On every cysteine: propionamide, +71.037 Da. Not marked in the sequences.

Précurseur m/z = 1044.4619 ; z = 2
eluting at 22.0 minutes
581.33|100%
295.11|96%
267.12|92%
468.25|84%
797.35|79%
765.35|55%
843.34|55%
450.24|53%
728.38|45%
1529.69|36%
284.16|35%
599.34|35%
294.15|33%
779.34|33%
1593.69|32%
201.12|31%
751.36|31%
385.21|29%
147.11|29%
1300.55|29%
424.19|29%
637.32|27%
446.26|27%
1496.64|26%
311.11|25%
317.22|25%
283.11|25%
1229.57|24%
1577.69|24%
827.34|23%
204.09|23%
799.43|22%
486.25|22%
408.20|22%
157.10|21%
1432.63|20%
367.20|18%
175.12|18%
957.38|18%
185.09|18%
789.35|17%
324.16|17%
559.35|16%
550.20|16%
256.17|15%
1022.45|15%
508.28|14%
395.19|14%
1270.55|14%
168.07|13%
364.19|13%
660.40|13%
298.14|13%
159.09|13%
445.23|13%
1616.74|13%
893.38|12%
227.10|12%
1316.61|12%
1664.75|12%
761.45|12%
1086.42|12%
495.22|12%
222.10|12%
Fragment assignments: 147.11 is y1, 267.12 is a2, 294.15 is y2, 295.11 is b2, 298.14 is PEA internal, 324.16 is PPE internal, 364.19 is YIS internal, 395.19 is PPEA internal, 408.20 is b3, 495.22 is b4, 550.20 is PCYD internal, 637.32 is PPEALE internal, 765.35 is y13-CH4SO²⁺, 779.34 is y6-CH4SO, 797.35 is y13²⁺, 843.34 is y6, 893.38 is y7-CH4SO, 957.38 is y7, 1086.42 is y8, 1270.55 is y10, 1432.63 is y12-CH4SO, 1496.64 is y12, 1529.69 is y13-CH4SO, 1593.69 is y13, 1616.74 is y14-CH4SO
Best hit: MYISPPEALENPCYDM[Oxidation]K
How sure: 99%
Could also be: -
Mods: oxidation on M16
Chemical formula: C91H138N20O30S3
Calculated mass: 2086.9050 Da
Error: +2.0 ppm
Backbone bonds with an ion: 10 of 16
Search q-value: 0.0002
Observed mass: 2086.909 Da
Peptide ends: one end was not made by the enzyme
Residues whose order the peaks leave open: M1-Y2, P6-E7, A8-L9, P12-D15

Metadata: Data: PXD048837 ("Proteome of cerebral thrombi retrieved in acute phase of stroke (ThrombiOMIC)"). The sample derives from Homo sapiens. The sample: material: cerebral thrombus; clinical group: acute ischemic stroke with large vessel occlusion; treatment: mechanical thrombectomy; extract: gel portion 130-40 kDa, in-gel tryptic digest. The digesting enzyme was trypsin. Measured on Q Exactive (HCD).